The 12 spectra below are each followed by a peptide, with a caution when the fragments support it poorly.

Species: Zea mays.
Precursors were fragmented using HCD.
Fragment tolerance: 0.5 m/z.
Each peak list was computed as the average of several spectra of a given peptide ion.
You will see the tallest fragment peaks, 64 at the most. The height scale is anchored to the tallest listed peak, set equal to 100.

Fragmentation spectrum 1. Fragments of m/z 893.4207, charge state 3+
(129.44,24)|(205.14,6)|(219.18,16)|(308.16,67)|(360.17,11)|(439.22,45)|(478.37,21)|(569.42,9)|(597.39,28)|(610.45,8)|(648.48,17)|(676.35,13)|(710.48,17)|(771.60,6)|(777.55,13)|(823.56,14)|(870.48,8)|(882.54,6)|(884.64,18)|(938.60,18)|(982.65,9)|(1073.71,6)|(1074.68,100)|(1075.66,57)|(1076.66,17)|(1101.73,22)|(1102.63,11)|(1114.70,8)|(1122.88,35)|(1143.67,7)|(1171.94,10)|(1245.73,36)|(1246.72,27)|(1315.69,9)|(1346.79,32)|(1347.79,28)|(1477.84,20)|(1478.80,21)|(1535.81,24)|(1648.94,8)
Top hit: STM[Oxidation]VAAMANHLGYDVYDFELTSVK (prob. 70%) or STMVAAM[Oxidation]ANHLGYDVYDFELTSVK (prob. 20%)
The doubt is over which residue is modified.
Marked peaks (first sequence): 308.16 = a3, 478.37 = a5, 676.35 = y6, 823.56 = y7, 870.48 = b16(2+), 884.64 = y15-18(2+), 938.60 = y8, 1101.73 = y9, 1102.63 = y9 13C, 1122.88 = y20(2+), 1143.67 = b11, 1171.94 = y21(2+), 1245.73 = y22(2+), 1315.69 = y11, 1478.80 = y12 or b14, 1535.81 = y13, 1648.94 = y14

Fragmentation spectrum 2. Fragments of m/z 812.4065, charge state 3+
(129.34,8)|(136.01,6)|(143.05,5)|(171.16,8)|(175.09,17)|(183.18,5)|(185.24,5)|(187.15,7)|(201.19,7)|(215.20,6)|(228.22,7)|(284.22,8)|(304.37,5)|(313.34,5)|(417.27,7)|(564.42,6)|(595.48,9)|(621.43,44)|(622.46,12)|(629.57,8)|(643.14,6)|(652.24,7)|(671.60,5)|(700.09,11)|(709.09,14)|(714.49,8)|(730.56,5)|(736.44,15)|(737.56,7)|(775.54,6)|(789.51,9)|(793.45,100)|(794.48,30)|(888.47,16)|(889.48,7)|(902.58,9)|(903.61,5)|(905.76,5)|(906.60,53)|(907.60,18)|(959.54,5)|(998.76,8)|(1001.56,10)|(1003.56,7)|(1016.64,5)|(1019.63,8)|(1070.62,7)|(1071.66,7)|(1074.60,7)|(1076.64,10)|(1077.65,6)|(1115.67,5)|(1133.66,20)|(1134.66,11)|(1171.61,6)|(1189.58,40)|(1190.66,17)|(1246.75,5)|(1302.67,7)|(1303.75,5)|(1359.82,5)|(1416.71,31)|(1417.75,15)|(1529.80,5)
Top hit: STIVDRDDTADLGGLLGDGFLER (prob. 99%)
Molecular formula: C103H167N29O39 | Theoretical neutral mass: 2434.1976 Da | Bond coverage: 15 of 22
Marked peaks: 171.16 = b2-18, 175.09 = y1, 284.22 = b3-18, 304.37 = y2, 417.27 = y3, 564.42 = y4, 595.48 = b11(2+), 621.43 = y5, 622.46 = y5 13C, 700.09 = b14-18(2+), 709.09 = b14(2+), 736.44 = y6, 737.56 = y6 13C, 775.54 = y7-18, 793.45 = y7, 794.48 = y7 13C, 888.47 = y8-18, 902.58 = b8, 903.61 = b8 13C, 906.60 = y8, 907.60 = y8 13C, 1003.56 = b9, 1019.63 = y9, 1074.60 = b10, 1076.64 = y10, 1077.65 = y10 13C, 1133.66 = y11, 1134.66 = y11 13C, 1171.61 = b11-18, 1189.58 = b11, 1190.66 = b11 13C, 1246.75 = y12, 1302.67 = b12, 1303.75 = b12 13C, 1359.82 = b13, 1416.71 = b14, 1417.75 = b14 13C, 1529.80 = b15

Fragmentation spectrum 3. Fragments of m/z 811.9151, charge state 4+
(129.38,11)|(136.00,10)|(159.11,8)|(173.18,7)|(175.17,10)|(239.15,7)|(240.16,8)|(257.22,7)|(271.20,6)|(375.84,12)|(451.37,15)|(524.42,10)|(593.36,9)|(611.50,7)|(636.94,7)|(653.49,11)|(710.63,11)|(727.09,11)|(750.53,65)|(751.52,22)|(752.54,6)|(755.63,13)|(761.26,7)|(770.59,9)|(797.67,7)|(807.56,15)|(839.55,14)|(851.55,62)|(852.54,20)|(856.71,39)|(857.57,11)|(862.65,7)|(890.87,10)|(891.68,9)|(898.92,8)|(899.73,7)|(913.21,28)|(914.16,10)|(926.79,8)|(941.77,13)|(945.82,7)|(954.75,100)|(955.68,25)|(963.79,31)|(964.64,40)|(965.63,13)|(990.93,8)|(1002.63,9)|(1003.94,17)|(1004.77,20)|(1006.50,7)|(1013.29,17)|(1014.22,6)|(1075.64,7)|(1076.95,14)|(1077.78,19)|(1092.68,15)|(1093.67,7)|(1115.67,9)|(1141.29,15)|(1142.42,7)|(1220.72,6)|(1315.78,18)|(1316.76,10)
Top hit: RNPGVWEYITVHSGDLTVQQITPSDYLR (prob. 99%)
Molecular formula: C145H222N40O45 | Theoretical neutral mass: 3243.6313 Da | Bond coverage: 19 of 27
Marked peaks: 159.11 = imm W, 175.17 = y1, 375.84 = y6(2+), 451.37 = y3, 524.42 = b5, 653.49 = y5, 710.63 = b6, 727.09 = b12(2+), 750.53 = y6, 751.52 = y6 13C, 770.59 = b13(2+), 807.56 = prec-18(4+), 839.55 = b7, 851.55 = y7, 852.54 = y7 13C, 856.71 = b15(2+), 913.21 = b16(2+), 954.75 = b17-18(2+), 963.79 = b17(2+), 964.64 = y8, 1002.63 = b8, 1013.29 = b18(2+), 1075.64 = y9-17, 1092.68 = y9, 1093.67 = y9 13C, 1115.67 = b9, 1141.29 = b20(2+), 1220.72 = y10, 1315.78 = b11, 1316.76 = b11 13C

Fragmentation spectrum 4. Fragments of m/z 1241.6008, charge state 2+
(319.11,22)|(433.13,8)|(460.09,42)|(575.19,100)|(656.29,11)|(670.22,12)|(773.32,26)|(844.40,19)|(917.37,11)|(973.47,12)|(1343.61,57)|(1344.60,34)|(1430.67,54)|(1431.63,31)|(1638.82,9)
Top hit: VNYTITSSSVSPDGTEAVVGAQDGK (prob. 90%)
Molecular formula: C104H168N28O42 | Theoretical neutral mass: 2481.1871 Da | Bond coverage: 7 of 24
Marked peaks: 319.11 = y3, 460.09 = b4-18, 575.19 = y6, 656.29 = y7-18, 773.32 = y8, 844.40 = y9, 973.47 = y10, 1343.61 = y14, 1344.60 = y14 13C, 1430.67 = y15, 1431.63 = y15 13C, 1638.82 = b16

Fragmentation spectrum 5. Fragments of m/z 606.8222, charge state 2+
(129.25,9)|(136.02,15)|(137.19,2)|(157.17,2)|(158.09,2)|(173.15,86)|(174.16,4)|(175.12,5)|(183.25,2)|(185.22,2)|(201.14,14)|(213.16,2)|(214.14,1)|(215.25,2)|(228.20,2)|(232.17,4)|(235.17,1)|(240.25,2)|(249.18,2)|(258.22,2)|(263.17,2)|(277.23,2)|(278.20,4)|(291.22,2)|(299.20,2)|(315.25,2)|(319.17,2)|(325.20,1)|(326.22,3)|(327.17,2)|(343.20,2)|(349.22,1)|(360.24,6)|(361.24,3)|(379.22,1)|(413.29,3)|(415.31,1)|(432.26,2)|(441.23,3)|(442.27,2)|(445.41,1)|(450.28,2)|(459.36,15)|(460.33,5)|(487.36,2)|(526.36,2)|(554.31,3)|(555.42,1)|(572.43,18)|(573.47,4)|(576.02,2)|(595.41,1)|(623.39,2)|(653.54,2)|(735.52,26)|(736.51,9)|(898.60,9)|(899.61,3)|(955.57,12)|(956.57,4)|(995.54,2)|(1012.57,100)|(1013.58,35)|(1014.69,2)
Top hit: TVGGYYIVQGR (prob. 99%)
Molecular formula: C55H85N15O16 | Theoretical neutral mass: 1211.6299 Da | Bond coverage: 9 of 10
Marked peaks: 136.02 = imm Y, 173.15 = a2, 175.12 = y1, 201.14 = b2, 232.17 = y2, 258.22 = b3, 343.20 = y3-17, 360.24 = y3, 459.36 = y4, 554.31 = y5-18, 572.43 = y5, 573.47 = y5 13C, 623.39 = b6-18, 735.52 = y6, 736.51 = y6 13C, 898.60 = y7, 899.61 = y7 13C, 955.57 = y8, 956.57 = y8 13C, 1012.57 = y9, 1013.58 = y9 13C

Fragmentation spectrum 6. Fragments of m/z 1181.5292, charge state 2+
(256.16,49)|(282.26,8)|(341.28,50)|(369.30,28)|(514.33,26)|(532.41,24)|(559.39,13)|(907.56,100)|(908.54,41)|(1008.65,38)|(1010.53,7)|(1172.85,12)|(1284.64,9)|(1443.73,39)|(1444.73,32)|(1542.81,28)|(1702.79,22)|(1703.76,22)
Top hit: TPGIYQC[Carbamidomethyl]VC[Carbamidomethyl]C[Carbamidomethyl]DTPLFQSSTK (prob. 90%)
Molecular formula: C100H156N26O34S3 | Theoretical neutral mass: 2361.0439 Da | Bond coverage: 8 of 19
Marked peaks: 256.16 = b3, 341.28 = a4, 369.30 = b4, 514.33 = b5-18, 532.41 = b5, 907.56 = y8, 908.54 = y8 13C, 1008.65 = y9, 1172.85 = prec-18(2+), 1443.73 = y12, 1444.73 = y12 13C, 1542.81 = y13, 1702.79 = y14, 1703.76 = y14 13C

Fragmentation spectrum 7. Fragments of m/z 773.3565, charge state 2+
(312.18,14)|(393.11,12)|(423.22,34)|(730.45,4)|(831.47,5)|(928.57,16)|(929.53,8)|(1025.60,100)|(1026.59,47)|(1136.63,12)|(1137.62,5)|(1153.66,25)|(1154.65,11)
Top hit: S[Phospho]PQQPPTAEQNIR (prob. 90%)
Molecular formula: C61H101N20O25P | Theoretical neutral mass: 1544.6984 Da | Bond coverage: 5 of 12
Marked peaks: 393.11 = b3, 423.22 = b4-98, 730.45 = y6, 831.47 = y7, 928.57 = y8, 929.53 = y8 13C, 1025.60 = y9, 1026.59 = y9 13C, 1136.63 = y10-17, 1137.62 = y10-17 13C, 1153.66 = y10, 1154.65 = y10 13C

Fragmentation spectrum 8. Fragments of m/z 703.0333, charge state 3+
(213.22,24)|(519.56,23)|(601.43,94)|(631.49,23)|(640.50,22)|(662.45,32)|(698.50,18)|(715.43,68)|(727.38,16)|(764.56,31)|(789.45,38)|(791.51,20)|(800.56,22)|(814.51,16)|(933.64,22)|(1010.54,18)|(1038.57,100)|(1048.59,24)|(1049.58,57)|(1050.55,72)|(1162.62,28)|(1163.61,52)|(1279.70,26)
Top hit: STSGPSHTPSVIQLNPLPM[Oxidation]K (prob. 90%)
Molecular formula: C91H151N25O30S | Theoretical neutral mass: 2106.0779 Da | Bond coverage: 5 of 19
Marked peaks: 519.56 = b11(2+), 601.43 = y5, 631.49 = b13-18(2+), 640.50 = b13(2+) or y18(3+), 698.50 = y6-17, 715.43 = y6, 727.38 = y13(2+) or a8, 1010.54 = y19(2+), 1038.57 = b11, 1279.70 = b13

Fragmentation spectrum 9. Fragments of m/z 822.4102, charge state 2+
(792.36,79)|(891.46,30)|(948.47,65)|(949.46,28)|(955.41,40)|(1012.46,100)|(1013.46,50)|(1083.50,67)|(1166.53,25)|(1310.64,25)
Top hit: VGLGSM[Oxidation]AGYGIQSM[Oxidation]LK (prob. 90%)
Molecular formula: C70H118N18O23S2 | Theoretical neutral mass: 1642.8059 Da | Bond coverage: 4 of 15
Marked peaks: 792.36 = y7, 891.46 = b10-18, 955.41 = y8, 1012.46 = y9, 1013.46 = y9 13C, 1083.50 = y10

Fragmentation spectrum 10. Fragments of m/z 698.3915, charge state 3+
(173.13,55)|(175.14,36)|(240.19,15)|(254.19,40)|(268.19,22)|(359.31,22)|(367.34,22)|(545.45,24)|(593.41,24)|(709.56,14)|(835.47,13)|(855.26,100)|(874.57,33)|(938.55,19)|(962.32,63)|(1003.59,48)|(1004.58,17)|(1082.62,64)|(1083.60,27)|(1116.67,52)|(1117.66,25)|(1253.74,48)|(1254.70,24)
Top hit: VATLLTQLHLENSGAGEVLK (prob. 90%)
Molecular formula: C92H157N25O30 | Theoretical neutral mass: 2092.1528 Da | Bond coverage: 8 of 19
Marked peaks: 254.19 = b3-18, 359.31 = y3, 367.34 = b4-18, 545.45 = y5, 709.56 = b7-18, 855.26 = y16(2+), 874.57 = y9, 962.32 = y18(2+), 1003.59 = y10, 1004.58 = y10 13C, 1116.67 = y11, 1117.66 = y11 13C, 1253.74 = y12, 1254.70 = y12 13C

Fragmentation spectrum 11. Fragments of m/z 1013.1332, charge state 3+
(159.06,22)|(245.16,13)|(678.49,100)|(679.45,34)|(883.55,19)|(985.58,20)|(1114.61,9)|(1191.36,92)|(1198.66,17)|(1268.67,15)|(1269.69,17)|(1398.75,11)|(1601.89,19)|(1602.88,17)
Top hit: TLNN[Deamidated]NVADIIDDHGFEAWEGFPFSAEK (prob. 25%) or TLN[Deamidated]NNVADIIDDHGFEAWEGFPFSAEK (prob. 20%) or TLNNN[Deamidated]VADIIDDHGFEAWEGFPFSAEK (prob. 15%) or something unlisted (prob. 40%)
The doubt is over which residue is modified.
Marked peaks (first sequence): 159.06 = imm W, 678.49 = y6, 679.45 = y6 13C, 1191.36 = y21(2+), 1268.67 = y11, 1601.89 = y14, 1602.88 = y14 13C

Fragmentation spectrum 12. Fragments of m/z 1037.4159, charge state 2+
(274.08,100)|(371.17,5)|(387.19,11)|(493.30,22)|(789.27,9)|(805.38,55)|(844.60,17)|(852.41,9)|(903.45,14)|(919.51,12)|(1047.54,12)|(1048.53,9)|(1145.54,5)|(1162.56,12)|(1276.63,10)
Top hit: SGELPDTNDEINS[Phospho]ESSSGR (prob. 55%) or SGELPDTNDEINSESSS[Phospho]GR (prob. 10%) or SGELPDTNDEINSESS[Phospho]SGR (prob. 10%) or SGELPDTNDEINSES[Phospho]SSGR (prob. 10%)
The doubt is over which residue is modified.
Marked peaks (first sequence): 274.08 = b3, 387.19 = b4, 493.30 = y5, 789.27 = y7, 805.38 = y8-98, 844.60 = y15(2+), 903.45 = y8, 1047.54 = y10-98, 1048.53 = y10-98 13C, 1145.54 = y10, 1162.56 = y11-98, 1276.63 = y12-98